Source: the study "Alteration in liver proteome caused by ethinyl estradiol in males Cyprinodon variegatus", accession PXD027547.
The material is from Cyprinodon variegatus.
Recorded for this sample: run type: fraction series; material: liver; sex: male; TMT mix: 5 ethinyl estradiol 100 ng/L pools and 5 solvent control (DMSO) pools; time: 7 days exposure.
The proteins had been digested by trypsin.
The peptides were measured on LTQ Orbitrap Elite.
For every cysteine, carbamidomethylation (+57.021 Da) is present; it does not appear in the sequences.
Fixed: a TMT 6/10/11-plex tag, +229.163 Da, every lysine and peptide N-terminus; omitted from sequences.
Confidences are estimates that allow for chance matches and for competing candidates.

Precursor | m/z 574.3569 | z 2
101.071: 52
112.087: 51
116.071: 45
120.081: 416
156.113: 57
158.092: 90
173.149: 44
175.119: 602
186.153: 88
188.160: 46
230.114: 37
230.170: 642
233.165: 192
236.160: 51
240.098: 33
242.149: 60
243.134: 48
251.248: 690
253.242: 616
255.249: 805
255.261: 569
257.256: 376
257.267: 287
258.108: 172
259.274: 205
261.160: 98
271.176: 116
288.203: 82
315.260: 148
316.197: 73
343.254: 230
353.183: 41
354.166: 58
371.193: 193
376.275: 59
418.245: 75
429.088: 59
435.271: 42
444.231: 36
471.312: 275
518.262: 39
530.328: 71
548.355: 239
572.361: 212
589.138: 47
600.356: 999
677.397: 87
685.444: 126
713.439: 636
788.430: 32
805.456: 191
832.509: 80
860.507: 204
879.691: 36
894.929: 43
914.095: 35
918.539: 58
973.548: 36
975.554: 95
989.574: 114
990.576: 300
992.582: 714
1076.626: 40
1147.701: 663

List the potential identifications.
LQELFIR, probability 0.99

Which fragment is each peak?
y1+ +R	175.119
y2+ +I	288.203
y3+ +F	435.271
y4+ +L	548.355
y5+ +E	677.397
y6+ +Q	805.456
b1+ +L	343.254
b2+ +Q	471.312
b3+ +E	600.356
b4+ +L	713.439
b5+ +F	860.507
y1-NH3+	158.092
y2-NH3+	271.176
y3-NH3+	418.245
y6-NH3+	788.430
a1+	315.260
a3+	572.361
a4+	685.444
a5+	832.509
prec+	1147.701
int. QEL-H2O	353.183
int. QEL	371.193
int. QELF	518.262
immonium Q	101.071
immonium R-NH3	112.087
immonium F	120.081
intact tag	230.170

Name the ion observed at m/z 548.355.
The ion y4+ accounts for m/z 548.355: the last 4 residues (LFIR), charge 1+.